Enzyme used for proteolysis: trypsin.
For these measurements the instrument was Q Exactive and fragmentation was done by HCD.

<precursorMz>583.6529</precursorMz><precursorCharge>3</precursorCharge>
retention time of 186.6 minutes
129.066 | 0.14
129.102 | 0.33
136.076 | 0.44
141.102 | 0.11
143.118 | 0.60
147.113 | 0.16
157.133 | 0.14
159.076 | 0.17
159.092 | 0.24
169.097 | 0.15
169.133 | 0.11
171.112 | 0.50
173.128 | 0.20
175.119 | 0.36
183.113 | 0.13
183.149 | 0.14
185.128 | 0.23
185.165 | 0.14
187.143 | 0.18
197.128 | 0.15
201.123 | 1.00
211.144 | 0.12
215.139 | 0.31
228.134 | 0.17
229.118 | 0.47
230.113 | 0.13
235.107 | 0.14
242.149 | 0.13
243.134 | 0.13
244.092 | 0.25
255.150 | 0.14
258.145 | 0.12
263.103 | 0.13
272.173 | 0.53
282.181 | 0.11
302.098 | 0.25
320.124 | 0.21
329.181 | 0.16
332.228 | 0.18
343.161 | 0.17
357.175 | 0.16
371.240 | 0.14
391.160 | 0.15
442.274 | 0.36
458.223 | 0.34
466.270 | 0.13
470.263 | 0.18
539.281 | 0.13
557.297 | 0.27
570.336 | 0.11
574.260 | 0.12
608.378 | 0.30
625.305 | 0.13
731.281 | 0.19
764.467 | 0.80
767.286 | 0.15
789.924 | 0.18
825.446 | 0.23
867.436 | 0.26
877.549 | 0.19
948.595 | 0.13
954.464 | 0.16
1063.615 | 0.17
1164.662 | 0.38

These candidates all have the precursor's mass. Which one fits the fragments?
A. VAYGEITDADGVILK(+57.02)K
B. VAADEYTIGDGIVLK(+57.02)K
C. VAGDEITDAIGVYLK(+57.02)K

Final answer: C, VAGDEITDAIGVYLK(+57.02)K. For the b and y ions, the match counts are 5 for A, 7 for B and 13 for C.

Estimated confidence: 0.90
Interpreted peaks: y1-H2O+ = 129.10 | Y immonium = 136.08 | a2+ = 143.12 | y1+ = 147.11 | b2+ = 171.11 | b3+ = 228.13 | internal AIG = 242.15 | internal AGD = 244.09 | internal GDE = 302.10 | y2+ = 332.23 | b4+ = 343.16 | internal DAIG = 357.18 | y4+ = 608.38 | y6+ = 764.47 | y14++ = 789.92 | y15++ = 825.45 | y7+ = 877.55 | y8+ = 948.60 | y9+ = 1063.62 | y10+ = 1164.66